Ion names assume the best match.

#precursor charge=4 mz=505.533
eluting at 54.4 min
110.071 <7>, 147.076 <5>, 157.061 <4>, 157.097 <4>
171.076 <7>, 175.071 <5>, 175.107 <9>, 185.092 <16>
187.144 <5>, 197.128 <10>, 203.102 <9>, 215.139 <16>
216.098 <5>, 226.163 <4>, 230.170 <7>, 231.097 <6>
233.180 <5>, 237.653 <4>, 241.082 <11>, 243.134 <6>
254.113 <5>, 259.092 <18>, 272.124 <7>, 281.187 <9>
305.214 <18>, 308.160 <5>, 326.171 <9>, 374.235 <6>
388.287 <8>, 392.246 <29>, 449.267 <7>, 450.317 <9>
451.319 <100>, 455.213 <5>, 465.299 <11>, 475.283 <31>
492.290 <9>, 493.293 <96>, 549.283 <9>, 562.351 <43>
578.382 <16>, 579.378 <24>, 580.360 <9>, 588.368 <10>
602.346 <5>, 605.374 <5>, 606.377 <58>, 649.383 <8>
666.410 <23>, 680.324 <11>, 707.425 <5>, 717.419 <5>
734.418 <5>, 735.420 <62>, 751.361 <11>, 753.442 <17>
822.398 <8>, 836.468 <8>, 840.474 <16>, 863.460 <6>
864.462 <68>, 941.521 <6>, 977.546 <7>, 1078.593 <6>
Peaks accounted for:
ion	m/z
int(SS-CO)	147.076
int(SS-H2O)	157.061
int(SS)	175.071
int(TT-CO)	175.107
int(TT-H2O)	185.092
int(TI-CO)	187.144
int(TI-H2O)	197.128
int(TT)	203.102
int(TI)	215.139
int(SQ)	216.098
y1++	226.163
int(EE-CO)	231.097
int(EE-H2O)	241.082
int(IE)	243.134
int(EE)	259.092
whole tag	305.214
b1	392.246
y1	451.319
a2	465.299
b2-H2O	475.283
b2	493.293
y2-NH3	562.351
a3	578.382
y2	579.378
b3-H2O	588.368
b3	606.377
y3-NH3	649.383
y3	666.410
a4	707.425
b4	735.420
y4	753.442
a5	836.468
y5	840.474
b5	864.462
y6	941.521
b6	977.546
b7	1078.593
Best hit: (tmtpro)-STIEEITTSSSQK(tmtpro), probability 0.99
PTMs: a TMTpro tag on the N-terminus and a TMTpro tag on K13; Molecular formula: C73[13C]14H149N17[15N]4O32; Calculated monoisotopic mass: 2018.1029 Da; Explained intensity: 81%; Bond coverage: 12 of 12; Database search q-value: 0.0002; Protein: Alpha-internexin (Ina, P23565); Organism: Rattus norvegicus; Precursor neutral mass: 2018.103 Da; Order not shown by the fragments: none

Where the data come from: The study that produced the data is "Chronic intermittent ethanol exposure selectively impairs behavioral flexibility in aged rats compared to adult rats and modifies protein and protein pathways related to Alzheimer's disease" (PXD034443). Sample organism: Rattus norvegicus. The sample: material: hippocampus; time: aged (70 weeks old at start); tmt mix: ethanol gavage and water gavage rats; fraction: 24. Proteins were subjected to digestion with trypsin. The data come from Q Exactive HF.